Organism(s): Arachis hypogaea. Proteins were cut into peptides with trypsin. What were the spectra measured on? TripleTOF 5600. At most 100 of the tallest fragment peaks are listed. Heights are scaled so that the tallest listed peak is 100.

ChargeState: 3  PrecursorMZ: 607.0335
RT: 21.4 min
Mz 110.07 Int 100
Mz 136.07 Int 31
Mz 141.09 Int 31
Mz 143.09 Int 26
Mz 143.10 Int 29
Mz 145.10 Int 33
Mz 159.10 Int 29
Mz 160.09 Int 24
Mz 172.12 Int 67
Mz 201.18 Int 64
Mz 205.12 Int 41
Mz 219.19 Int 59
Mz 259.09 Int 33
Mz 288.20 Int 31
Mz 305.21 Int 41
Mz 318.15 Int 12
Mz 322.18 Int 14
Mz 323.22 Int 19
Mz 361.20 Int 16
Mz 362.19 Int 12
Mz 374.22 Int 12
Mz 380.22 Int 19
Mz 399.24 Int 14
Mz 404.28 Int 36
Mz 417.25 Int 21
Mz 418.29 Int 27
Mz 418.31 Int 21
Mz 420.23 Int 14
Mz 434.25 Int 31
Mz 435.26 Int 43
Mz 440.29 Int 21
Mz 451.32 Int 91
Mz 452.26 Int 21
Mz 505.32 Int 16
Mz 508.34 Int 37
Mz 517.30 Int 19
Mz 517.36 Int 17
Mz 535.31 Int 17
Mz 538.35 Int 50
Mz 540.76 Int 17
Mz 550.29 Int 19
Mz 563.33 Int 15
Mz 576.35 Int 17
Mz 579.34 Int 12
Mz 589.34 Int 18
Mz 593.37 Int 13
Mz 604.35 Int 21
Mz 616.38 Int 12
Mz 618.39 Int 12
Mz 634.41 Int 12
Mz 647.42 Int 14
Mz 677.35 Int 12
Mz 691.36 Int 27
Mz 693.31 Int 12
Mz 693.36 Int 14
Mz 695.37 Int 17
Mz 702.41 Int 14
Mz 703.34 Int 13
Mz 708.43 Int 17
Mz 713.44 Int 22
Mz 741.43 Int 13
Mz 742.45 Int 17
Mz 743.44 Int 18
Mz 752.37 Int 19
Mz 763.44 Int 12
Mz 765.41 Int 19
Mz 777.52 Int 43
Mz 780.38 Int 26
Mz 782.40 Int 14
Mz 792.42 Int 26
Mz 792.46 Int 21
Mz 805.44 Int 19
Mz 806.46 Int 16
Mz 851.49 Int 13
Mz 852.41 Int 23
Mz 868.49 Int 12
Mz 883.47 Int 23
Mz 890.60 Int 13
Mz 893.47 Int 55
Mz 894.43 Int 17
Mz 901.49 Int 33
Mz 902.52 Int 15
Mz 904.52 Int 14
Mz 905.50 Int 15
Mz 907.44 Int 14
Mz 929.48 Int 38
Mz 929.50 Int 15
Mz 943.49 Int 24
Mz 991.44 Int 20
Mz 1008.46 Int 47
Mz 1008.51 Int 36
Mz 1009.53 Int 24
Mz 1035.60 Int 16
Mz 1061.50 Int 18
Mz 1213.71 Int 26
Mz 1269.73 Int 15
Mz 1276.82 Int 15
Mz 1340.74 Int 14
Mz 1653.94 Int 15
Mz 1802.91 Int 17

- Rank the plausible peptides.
  - [iTRAQ8plex]-VIC[Carbamidomethyl]DHLGLGVK[iTRAQ8plex] (98%)

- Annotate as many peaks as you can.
  451.32 -> y1 | 777.52 -> y5 | 890.60 -> y6 | 404.28 -> b1 | 517.36 -> b2 | 792.42 -> b4 | 929.48 -> b5 | 550.29 -> b7²⁺ | 563.33 -> y8-NH3²⁺ | 901.49 -> a5 | 110.07 -> imm. H | 305.21 -> whole tag

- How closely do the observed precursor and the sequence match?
  Calculation gives m/z 607.0288, hence an error of +7.7 ppm.

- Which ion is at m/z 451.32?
  The identity of the m/z 451.32 peak is y1: the last residue (K), charge 1+.

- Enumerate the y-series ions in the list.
  y1, y5 and y6.

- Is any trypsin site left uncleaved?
  None were missed.